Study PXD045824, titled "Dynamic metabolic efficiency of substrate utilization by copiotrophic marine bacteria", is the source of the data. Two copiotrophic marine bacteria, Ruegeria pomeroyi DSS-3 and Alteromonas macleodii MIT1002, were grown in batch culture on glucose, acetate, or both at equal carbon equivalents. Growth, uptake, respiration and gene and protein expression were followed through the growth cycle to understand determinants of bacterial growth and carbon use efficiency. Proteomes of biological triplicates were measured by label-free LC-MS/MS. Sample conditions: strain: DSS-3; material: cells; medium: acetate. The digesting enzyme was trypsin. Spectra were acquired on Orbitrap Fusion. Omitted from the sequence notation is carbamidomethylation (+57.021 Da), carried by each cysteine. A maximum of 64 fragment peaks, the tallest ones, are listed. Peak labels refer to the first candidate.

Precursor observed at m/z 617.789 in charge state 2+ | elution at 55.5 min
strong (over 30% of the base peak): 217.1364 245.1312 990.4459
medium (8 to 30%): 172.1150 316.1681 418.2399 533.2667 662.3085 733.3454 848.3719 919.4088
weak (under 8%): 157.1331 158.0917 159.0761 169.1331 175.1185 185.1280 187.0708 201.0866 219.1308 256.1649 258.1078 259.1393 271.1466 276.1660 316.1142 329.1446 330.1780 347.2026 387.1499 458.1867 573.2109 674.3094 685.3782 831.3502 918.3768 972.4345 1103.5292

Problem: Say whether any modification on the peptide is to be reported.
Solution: No, there is none to report.

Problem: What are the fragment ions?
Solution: 175.1185 = y1; 276.1660 = y2; 347.2026 = y3; 418.2399 = y4; 533.2667 = y5; 662.3085 = y6; 733.3454 = y7; 848.3719 = y8; 919.4088 = y9; 990.4459 = y10; 1103.5292 = y11; 245.1312 = b2; 316.1681 = b3; 158.0917 = y1-NH3; 259.1393 = y2-NH3; 330.1780 = y3-NH3; 831.3502 = y8-NH3; 972.4345 = y10-H2O; 217.1364 = a2; 157.1331 = IA-CO internal; 159.0761 = AD-CO internal; 185.1280 = IA internal; 187.0708 = AD internal; 201.0866 = AE internal; 256.1649 = IAA internal; 258.1078 = AAD internal; 316.1142 = DAE internal; 329.1446 = AADA internal; 387.1499 = ADAE internal

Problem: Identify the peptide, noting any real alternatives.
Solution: MIAADAEDAATR
Probability correct: 99%
Other candidates: none in contention

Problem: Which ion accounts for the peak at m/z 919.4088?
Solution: At m/z 919.4088: y9, corresponding to the last 9 residues (ADAEDAATR), charge 1+.

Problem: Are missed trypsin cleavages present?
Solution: Zero missed sites.

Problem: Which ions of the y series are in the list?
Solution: y1, y2, y3, y4, y5, y6, y7, y8, y9, y10 and y11.

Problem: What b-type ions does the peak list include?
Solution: b2 and b3.